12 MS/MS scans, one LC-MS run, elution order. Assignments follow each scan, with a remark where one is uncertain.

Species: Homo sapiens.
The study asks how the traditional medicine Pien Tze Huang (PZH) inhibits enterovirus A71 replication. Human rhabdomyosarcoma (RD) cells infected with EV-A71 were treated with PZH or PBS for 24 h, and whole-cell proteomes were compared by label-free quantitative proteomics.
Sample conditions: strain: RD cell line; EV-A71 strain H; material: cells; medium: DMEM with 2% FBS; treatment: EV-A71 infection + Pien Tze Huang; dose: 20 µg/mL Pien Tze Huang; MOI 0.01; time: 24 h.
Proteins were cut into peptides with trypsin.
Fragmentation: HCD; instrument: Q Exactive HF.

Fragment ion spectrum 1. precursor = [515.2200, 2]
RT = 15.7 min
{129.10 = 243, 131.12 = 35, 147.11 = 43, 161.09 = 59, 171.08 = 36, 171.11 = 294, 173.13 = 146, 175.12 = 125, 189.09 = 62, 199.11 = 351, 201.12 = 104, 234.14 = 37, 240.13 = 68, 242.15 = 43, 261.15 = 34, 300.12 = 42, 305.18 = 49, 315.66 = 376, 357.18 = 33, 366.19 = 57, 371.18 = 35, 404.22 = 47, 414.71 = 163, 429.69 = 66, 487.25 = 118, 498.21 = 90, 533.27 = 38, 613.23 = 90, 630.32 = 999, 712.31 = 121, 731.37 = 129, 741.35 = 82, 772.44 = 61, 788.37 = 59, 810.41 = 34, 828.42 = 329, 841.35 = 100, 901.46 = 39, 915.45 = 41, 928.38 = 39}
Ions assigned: [(161.09, "a2"), (171.08, "b2-H2O"), (175.12, "y1"), (189.09, "b2"), (300.12, "b3-H2O"), (498.21, "y3"), (712.31, "y5"), (841.35, "y6"), (928.38, "y7")]
Leading candidate: TSEVN[+0.9840]C[+57.0215]YR
Match confidence: 99%
From protein: CCHC-type zinc finger nucleic acid binding protein (CNBP, P62633)
Order not fixed by the main ion series: V4-N5, C6-Y7

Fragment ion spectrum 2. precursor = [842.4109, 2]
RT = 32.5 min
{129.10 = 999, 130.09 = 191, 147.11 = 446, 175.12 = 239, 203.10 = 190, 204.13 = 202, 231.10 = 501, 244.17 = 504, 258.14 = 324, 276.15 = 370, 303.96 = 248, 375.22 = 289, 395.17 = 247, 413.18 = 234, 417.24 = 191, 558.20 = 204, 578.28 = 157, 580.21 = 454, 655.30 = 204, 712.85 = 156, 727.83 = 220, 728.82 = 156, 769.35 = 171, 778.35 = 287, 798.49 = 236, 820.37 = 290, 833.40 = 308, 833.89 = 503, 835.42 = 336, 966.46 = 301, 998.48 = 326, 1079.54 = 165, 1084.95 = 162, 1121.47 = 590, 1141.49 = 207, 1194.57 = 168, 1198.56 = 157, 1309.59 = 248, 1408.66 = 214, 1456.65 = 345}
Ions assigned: [(129.10, "y1-H2O"), (130.09, "y1-NH3"), (147.11, "y1"), (258.14, "y2-H2O"), (276.15, "y2"), (375.22, "y3"), (655.30, "b11++"), (728.82, "y12++"), (769.35, "b13++"), (778.35, "y13++"), (833.40, "p-H2O++"), (833.89, "p-NH3++"), (998.48, "y8"), (1198.56, "y10"), (1309.59, "b11"), (1408.66, "b12"), (1456.65, "y12")]
Leading candidate: KVEEAEPEEFVVEK + a sodium ion in place of a proton (+21.982 Da) (site open)
Match confidence: 90%
From protein: Chromobox protein homolog 3 (CBX3, Q13185)

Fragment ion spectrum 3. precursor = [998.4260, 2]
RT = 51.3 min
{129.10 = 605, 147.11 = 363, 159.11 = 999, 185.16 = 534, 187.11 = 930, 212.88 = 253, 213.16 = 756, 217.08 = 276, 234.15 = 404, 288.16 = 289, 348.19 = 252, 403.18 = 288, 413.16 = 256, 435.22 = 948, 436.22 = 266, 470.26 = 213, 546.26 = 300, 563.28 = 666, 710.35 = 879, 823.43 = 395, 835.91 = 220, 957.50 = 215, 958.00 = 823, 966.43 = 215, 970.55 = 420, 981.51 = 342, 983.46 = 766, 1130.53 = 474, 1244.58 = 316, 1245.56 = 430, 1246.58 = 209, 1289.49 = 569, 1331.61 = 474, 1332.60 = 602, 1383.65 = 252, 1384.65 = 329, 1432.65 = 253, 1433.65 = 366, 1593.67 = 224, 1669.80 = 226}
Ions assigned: [(129.10, "y1-H2O"), (147.11, "y1"), (159.11, "a2"), (187.11, "b2"), (217.08, "int(TD)"), (234.15, "y2"), (288.16, "b3"), (348.19, "y3"), (403.18, "b4"), (435.22, "y4"), (546.26, "y5-NH3"), (563.28, "y5"), (710.35, "y6"), (823.43, "y7"), (966.43, "y8-NH3"), (983.46, "y8"), (1130.53, "y9"), (1245.56, "y10"), (1332.60, "y11"), (1433.65, "y12"), (1593.67, "y13")]
Leading candidate: SVTDC[+57.0215]TSN[+0.9840]FC[+57.0215]LFQSNSK
Match confidence: 90%
From protein: Serotransferrin (TF, Q29443)
Order not fixed by the main ion series: S1-V2

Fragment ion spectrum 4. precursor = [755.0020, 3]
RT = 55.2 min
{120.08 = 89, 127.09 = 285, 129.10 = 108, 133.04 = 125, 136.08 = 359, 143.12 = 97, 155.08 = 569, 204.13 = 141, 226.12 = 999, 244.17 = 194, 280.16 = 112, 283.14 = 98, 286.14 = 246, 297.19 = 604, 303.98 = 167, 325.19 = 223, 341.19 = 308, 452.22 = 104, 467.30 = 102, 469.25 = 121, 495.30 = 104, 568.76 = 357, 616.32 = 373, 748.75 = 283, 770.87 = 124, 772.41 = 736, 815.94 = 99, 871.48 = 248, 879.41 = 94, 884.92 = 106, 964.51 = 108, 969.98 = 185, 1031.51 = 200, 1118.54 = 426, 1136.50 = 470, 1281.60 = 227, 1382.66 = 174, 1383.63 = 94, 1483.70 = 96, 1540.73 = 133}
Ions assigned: [(120.08, "imm F"), (129.10, "y1-H2O"), (133.04, "imm C(cam)"), (244.17, "y2"), (568.76, "y10++"), (879.41, "y8"), (1136.50, "y10")]
Leading candidate: AAAN[+0.9840]FFSASC[+57.0215]VPC[+57.0215]ADQSSFPK
Match confidence: 45%
Also possible: AAANFFSASC[+57.0215]VPC[+57.0215]ADQSSFPK via the M+1 peak - 5%

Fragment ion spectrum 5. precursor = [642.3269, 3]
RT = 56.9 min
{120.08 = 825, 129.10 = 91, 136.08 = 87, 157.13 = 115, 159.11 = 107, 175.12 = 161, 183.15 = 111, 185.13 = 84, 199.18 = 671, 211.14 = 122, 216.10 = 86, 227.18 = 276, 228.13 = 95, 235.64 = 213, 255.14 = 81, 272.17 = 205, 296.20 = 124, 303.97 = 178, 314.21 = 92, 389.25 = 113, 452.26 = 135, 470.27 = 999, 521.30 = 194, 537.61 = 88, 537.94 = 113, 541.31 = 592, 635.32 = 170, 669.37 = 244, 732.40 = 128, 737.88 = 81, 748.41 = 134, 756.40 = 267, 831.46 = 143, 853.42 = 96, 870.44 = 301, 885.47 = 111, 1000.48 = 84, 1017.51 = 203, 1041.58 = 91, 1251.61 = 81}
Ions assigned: [(120.08, "imm F"), (157.13, "a2"), (175.12, "y1"), (185.13, "b2"), (389.25, "y3"), (537.94, "y13+++"), (635.32, "y5"), (737.88, "y12++"), (748.41, "y6"), (885.47, "y7")]
Leading candidate: ALEHAFQ[+0.9840]LEHIMDLTR
Match confidence: 75%
Also possible: ALEHAFQLEHIMDLTR via the M+1 peak - 10%
From protein: Cytoplasmic dynein 1 heavy chain 1 (DYNC1H1, Q14204)

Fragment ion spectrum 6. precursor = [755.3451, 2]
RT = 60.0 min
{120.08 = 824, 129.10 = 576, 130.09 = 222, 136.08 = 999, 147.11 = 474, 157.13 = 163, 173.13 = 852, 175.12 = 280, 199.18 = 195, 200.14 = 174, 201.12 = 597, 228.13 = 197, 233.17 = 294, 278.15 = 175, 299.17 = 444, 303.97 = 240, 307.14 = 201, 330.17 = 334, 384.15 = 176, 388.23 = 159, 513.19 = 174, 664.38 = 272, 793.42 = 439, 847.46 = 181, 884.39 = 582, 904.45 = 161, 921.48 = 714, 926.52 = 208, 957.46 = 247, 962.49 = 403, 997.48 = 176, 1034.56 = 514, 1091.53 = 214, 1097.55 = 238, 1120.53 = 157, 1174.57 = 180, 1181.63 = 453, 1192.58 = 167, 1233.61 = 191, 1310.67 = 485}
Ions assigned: [(129.10, "y1-H2O"), (130.09, "y1-NH3"), (136.08, "imm Y"), (147.11, "y1"), (307.14, "y2"), (384.15, "b3"), (513.19, "b4"), (884.39, "y7"), (997.48, "y8")]
Leading candidate: YGYEIPVDMLC[+57.0215]K with a sodium ion in place of a proton (+21.982 Da); the site is not settled
Match confidence: 40%

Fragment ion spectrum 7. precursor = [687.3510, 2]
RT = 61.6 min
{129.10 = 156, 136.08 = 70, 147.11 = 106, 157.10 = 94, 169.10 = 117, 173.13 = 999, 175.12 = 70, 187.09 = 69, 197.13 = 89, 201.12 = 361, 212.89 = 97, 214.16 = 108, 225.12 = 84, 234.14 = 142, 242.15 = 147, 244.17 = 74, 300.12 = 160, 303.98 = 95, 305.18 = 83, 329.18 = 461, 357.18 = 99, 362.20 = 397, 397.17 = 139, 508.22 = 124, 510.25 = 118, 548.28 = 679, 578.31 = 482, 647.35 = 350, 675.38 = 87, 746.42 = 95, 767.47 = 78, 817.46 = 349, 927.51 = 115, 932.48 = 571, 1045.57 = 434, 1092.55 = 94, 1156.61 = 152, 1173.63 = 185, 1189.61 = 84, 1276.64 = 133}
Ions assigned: [(129.10, "y1-H2O"), (147.11, "y1"), (157.10, "a2"), (300.12, "b3"), (508.22, "b9++"), (767.47, "y7"), (927.51, "y8"), (1189.61, "y10"), (1276.64, "y11")]
Leading candidate: PSDFC[+57.0215]GLTHLVK
Match confidence: 90%
From protein: Leucine-rich repeat-containing protein 59 (LRRC59, Q96AG4)
Order not fixed by the main ion series: G6-H9, L10-V11

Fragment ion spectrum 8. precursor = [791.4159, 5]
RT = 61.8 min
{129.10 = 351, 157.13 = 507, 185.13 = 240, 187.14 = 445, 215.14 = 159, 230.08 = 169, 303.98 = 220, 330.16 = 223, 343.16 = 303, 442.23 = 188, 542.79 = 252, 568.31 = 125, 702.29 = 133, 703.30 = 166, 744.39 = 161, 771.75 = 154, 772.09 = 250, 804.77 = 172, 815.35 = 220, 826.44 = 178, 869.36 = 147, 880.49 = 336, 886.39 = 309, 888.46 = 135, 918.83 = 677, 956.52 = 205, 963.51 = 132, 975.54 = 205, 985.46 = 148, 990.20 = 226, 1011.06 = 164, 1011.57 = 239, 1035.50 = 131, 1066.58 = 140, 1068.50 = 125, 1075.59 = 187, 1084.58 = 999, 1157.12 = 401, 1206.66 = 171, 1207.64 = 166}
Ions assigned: [(129.10, "y1-H2O"), (157.13, "a2"), (185.13, "b2"), (187.14, "int(TL-CO)"), (215.14, "int(TL)"), (230.08, "int(NN[+0.9840])"), (330.16, "int(TLD)"), (343.16, "int(NN[+0.9840]L)"), (542.79, "y10++"), (568.31, "int(PNN[+0.9840]LK)"), (771.75, "y21+++"), (772.09, "y21+++ isotope"), (804.77, "y22+++"), (815.35, "b8"), (826.44, "y15++"), (869.36, "b9-NH3"), (880.49, "y25+++"), (886.39, "b9"), (888.46, "y8"), (918.83, "y26+++"), (956.52, "y27+++"), (975.54, "y18++"), (985.46, "b10"), (990.20, "y28+++"), (1011.06, "y19++"), (1011.57, "y19++ isotope"), (1066.58, "y10-H2O"), (1068.50, "b11-H2O"), (1075.59, "y20++"), (1084.58, "y10"), (1157.12, "y21++"), (1206.66, "y22++")]
Leading candidate: AISNNEADAVTLDGGLVYEAGLKPNN[+0.9840]LKPVVAEFHGTK
Match confidence: 45%
Also possible: AISNNEADAVTLDGGLVYEAGLKPN[+0.9840]NLKPVVAEFHGTK - 40%
From protein: Serotransferrin (TF, Q29443)

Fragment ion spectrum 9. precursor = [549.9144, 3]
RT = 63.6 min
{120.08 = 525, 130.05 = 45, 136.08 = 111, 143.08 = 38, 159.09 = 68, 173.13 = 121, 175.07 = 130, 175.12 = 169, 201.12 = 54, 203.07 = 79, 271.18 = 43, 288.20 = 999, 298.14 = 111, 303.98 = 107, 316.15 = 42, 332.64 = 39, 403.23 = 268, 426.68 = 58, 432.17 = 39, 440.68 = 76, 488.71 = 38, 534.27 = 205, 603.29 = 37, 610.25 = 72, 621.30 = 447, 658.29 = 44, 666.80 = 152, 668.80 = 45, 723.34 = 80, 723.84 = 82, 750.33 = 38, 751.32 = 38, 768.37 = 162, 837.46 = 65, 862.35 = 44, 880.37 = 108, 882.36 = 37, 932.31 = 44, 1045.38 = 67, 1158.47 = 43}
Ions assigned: [(120.08, "imm F"), (173.13, "int(SL-CO)"), (175.07, "a2"), (175.12, "y1"), (201.12, "int(SL)"), (203.07, "b2"), (271.18, "y2-NH3"), (288.20, "y2"), (298.14, "b3-H2O"), (316.15, "b3"), (403.23, "y3"), (488.71, "y8++"), (534.27, "y4"), (603.29, "y5-H2O"), (610.25, "y10++"), (621.30, "y5"), (658.29, "y11-NH3++"), (666.80, "y11++"), (723.34, "y12++"), (723.84, "y12++ isotope"), (768.37, "y6"), (862.35, "b8-H2O"), (880.37, "b8")]
Leading candidate: DSLLQDGEFSMDLR with a sodium ion in place of a proton (+21.982 Da) (unlocalised)
Match confidence: 90%
From protein: Profilin-1 (PFN1, P07737)

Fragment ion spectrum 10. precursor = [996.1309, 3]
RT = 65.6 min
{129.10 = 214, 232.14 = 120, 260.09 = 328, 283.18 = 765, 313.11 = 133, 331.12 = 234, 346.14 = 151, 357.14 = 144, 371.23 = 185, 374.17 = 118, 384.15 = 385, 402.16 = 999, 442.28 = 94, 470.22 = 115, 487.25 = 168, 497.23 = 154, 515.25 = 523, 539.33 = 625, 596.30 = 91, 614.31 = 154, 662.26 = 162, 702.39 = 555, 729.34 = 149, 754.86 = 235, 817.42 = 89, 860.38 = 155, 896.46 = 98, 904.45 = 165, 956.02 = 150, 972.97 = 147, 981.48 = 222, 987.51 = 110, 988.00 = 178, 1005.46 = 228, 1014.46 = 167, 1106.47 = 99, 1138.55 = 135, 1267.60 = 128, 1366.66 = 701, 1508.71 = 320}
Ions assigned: [(232.14, "y2"), (260.09, "b3"), (283.18, "int(PGK)"), (313.11, "b4-H2O"), (331.12, "b4"), (346.14, "int(VDM)"), (374.17, "a5"), (384.15, "b5-H2O"), (402.16, "b5"), (442.28, "y4"), (487.25, "a6"), (497.23, "b6-H2O"), (515.25, "b6"), (539.33, "y5"), (614.31, "b7"), (662.26, "int(PGKPMC[+47.9847])"), (702.39, "y6"), (729.34, "b8"), (817.42, "y7"), (860.38, "b9"), (904.45, "y8"), (1005.46, "y18-H2O++"), (1014.46, "y18++"), (1138.55, "y10"), (1267.60, "y11"), (1366.66, "y12")]
Leading candidate: SGDAAIVDMVPGKPMC[+47.9847]VESFSDYPPLGR
Match confidence: 75%

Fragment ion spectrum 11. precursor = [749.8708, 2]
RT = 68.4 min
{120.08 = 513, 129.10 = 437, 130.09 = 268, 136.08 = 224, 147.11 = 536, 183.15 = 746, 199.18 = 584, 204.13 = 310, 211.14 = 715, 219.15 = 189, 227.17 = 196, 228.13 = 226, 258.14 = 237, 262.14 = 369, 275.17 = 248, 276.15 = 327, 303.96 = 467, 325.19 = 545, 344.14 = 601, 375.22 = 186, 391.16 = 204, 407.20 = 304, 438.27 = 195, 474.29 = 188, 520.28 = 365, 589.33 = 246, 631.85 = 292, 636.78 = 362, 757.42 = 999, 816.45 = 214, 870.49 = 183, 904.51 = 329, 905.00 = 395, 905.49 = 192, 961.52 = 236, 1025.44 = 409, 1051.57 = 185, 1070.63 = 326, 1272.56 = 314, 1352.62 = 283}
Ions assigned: [(129.10, "y1-H2O"), (130.09, "y1-NH3"), (147.11, "y1"), (199.18, "a2"), (227.17, "b2"), (262.14, "y2"), (375.22, "y3"), (474.29, "y4"), (589.33, "y5"), (636.78, "y10++"), (1025.44, "b8"), (1272.56, "y10"), (1352.62, "b11")]
Leading candidate: LIC[+57.0215]C[+57.0215]DILDVLDK + a sodium ion in place of a proton (+21.982 Da) (site open)
Match confidence: 90%
From protein: 14-3-3 protein epsilon (YWHAE, P62258)

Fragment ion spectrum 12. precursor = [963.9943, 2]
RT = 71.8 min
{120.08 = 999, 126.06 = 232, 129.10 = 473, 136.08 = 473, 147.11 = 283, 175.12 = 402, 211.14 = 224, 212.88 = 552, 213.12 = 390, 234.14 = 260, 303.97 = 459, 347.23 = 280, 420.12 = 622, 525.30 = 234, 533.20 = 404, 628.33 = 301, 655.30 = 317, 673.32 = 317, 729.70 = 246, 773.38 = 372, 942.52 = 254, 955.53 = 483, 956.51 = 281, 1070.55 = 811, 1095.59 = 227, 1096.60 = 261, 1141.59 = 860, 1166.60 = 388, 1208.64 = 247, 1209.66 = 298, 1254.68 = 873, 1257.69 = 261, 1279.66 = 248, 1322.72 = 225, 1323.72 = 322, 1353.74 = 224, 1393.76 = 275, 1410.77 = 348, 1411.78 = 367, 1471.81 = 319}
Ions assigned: [(120.08, "imm F"), (129.10, "y1-H2O"), (147.11, "y1"), (234.14, "y2"), (347.23, "y3"), (655.30, "b8-H2O"), (673.32, "b8"), (955.53, "y8"), (1070.55, "y9"), (1141.59, "y10"), (1254.68, "y11"), (1353.74, "y12"), (1410.77, "y13"), (1411.78, "y13 isotope")]
Leading candidate: AGATSEGVLAN[+0.9840]FFNSLLSK
Match confidence: 75%
Also possible: AGATSEGVLANFFN[+0.9840]SLLSK - 20%
From protein: Cytoplasmic dynein 1 light intermediate chain 1 (DYNC1LI1, Q9Y6G9)